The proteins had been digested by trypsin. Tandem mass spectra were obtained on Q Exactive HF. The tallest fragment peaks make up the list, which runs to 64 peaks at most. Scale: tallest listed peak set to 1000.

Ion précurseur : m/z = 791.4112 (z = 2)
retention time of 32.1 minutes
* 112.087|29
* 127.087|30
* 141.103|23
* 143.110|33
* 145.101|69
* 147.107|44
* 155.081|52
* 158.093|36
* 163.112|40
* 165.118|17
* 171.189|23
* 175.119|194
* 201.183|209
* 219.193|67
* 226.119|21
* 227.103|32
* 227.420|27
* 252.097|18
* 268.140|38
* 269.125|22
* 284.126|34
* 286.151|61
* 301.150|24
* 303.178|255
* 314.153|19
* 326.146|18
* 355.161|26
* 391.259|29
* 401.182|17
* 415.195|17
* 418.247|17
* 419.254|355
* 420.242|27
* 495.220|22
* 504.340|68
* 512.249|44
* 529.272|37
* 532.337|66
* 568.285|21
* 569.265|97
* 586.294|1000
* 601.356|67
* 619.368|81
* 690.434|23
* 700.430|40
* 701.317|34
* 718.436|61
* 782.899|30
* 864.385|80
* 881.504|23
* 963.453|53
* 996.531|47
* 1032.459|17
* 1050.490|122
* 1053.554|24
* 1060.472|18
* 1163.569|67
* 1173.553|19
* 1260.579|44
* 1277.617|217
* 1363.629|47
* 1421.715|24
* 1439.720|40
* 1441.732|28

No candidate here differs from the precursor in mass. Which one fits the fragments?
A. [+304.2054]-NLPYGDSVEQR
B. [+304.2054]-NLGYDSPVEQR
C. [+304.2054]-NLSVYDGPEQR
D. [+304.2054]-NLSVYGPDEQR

Answer: C
Matches among the b and y ions: 6 for A, 6 for B, 16 for C and 12 for D.

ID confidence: very high
Fragment ions: R-NH3 immonium 112.087, int. GP-CO 127.087, int. GP 155.081, y1-NH3 158.093, y1 175.119, int. PE 227.103, int. GPE 284.126, y2-NH3 286.151, y2 303.178, int. PEQ 355.161, a1 391.259, y3-NH3 415.195, b1 419.254, a2 504.340, y4-NH3 512.249, y4 529.272, b2 532.337, y5-H2O 568.285, y5-NH3 569.265, y5 586.294, b3-H2O 601.356, b3 619.368, b4-H2O 700.430, y6 701.317, b4 718.436, precursor-NH3^2 782.899, y7 864.385, b5 881.504, y8 963.453, b6 996.531, y9 1050.490, b7 1053.554, y10 1163.569